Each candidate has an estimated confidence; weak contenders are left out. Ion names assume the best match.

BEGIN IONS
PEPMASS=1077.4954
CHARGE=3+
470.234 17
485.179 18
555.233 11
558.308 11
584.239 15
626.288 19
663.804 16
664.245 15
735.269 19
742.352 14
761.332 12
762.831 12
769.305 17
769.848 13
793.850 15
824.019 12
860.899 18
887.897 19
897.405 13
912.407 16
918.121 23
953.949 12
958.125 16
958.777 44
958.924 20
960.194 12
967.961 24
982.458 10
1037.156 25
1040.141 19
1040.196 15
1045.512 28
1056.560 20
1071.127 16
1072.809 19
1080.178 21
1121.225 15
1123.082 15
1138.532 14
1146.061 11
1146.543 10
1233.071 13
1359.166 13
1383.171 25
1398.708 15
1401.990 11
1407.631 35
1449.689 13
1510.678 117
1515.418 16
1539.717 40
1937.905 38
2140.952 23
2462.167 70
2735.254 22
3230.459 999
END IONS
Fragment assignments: 860.899 (y16^2), 953.949 (y17^2), 2462.167 (y22), 2735.254 (y24), 769.305 (b6), 1510.678 (b12), 1146.543 (b20^2), 887.897 (b15-H2O^2), 3230.459 (precursor)
Match: DGWHSWPIAHHWPQGPSTVDAAFSWDDK (weak, 60%)

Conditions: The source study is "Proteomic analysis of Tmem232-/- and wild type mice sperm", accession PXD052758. The biological material was derived from Mus musculus. Sample details: material: sperm from caudal epididymis; time: 8 weeks old; multiplexed genotypes: Tmem232 knockout and wild type. Peptides were generated by digestion with trypsin. The instrument was timsTOF Pro. Where isotope peaks gave a fragment's charge, it was converted to its singly charged m/z.